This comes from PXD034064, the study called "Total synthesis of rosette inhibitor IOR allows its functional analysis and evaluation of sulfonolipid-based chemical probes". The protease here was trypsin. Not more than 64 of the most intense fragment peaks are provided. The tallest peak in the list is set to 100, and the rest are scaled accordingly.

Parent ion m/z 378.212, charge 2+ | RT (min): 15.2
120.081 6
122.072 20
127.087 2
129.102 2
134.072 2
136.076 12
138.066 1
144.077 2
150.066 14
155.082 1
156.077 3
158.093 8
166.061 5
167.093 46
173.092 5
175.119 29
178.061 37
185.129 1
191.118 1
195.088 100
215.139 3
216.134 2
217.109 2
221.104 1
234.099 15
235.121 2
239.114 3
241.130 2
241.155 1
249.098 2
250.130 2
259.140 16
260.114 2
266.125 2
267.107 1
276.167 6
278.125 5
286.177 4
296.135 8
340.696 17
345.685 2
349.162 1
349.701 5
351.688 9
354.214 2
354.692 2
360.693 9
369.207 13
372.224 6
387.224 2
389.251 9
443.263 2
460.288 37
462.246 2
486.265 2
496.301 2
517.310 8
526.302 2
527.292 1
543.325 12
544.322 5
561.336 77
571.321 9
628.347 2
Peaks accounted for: 158.093 is y1-NH3, 175.119 is y1, 221.104 is b2-H2O, 239.114 is b2, 259.140 is y2-NH3, 276.167 is y2, 278.125 is b3-H2O, 286.177 is int. ALT, 296.135 is b3, 349.162 is b4-H2O, 369.207 is prec-H2O++, 372.224 is y3-NH3, 389.251 is y3, 443.263 is y4-NH3, 460.288 is y4, 462.246 is b5-H2O, 517.310 is y5
Assignment: HTGALTR
How sure: very high, 99%
Also possible: none
Modifications: none
Calculated mass: 754.4086 Da
Bond coverage: 5 of 6
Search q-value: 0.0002